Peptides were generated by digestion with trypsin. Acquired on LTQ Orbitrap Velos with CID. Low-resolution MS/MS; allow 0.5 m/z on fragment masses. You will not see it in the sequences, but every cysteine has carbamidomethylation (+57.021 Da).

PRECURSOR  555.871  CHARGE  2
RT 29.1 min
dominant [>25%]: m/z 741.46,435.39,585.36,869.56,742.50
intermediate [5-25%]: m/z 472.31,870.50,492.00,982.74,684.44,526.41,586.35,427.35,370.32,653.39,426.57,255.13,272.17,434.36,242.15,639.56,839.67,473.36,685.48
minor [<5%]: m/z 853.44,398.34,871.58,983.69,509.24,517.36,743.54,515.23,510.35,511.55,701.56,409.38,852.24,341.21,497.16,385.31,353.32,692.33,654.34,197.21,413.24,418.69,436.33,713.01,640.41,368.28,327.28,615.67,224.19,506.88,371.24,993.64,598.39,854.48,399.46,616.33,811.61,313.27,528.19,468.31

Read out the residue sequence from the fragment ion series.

The precursor has m/z 555.871 and charge 2+, which gives a neutral mass of 1109.727 Da.

y series read C-terminus first; origin at water plus a proton (19.018):
y2 272.17: +253.15 = tentatively P + R, order unknown
y3 385.31: +113.14 = L/I
y4 472.31: +87.00 = S
y5 585.36: +113.05 = L/I
y6 684.44: +99.08 = V
y7 741.46: +57.02 = G
y8 869.56: +128.10 = K/Q
y9 982.74: +113.18 = L/I
Gap between the last y ion and the whole peptide (MH+): 127.99 = K/Q

For the b series, read from the N-terminus and start from a proton (1.007):
b2 242.15: +241.14 = tentatively K/Q + L/I, order unknown
b3 370.32: +128.17 = K/Q
b4 427.35: +57.03 = G
b5 526.41: +99.06 = V
b6 639.56: +113.15 = L/I
b8 839.67: +200.11 = tentatively A + E, or L/I + S, or T + V, order unknown
End of the b ladder to MH+ - H2O: 253.05 = tentatively P + R, order unknown

Result: (K/Q)L(K/Q)GVLSL[253.15], incomplete where a mass is shown. Mass does not tell L from I, so L stands for either.

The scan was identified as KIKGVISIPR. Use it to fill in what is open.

253.15: PR, 253.154 by calculation
The peptide's calculated mass is 1109.728 Da.

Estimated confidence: 99%
Assigned peaks: 224.19 = b2-H2O, 242.15 = b2, 255.13 = y2-NH3, 272.17 = y2, 353.32 = b3-NH3, 368.28 = y3-NH3, 370.32 = b3, 385.31 = y3, 409.38 = b4-H2O, 427.35 = b4, 435.39 = y8++, 472.31 = y4, 473.36 = y4 isotope, 492.00 = y9++, 526.41 = b5, 585.36 = y5, 586.35 = y5 isotope, 639.56 = b6, 640.41 = b6 isotope, 684.44 = y6, 685.48 = y6 isotope, 741.46 = y7, 742.50 = y7 isotope, 839.67 = b8, 869.56 = y8, 870.50 = y8 isotope, 982.74 = y9, 983.69 = y9 isotope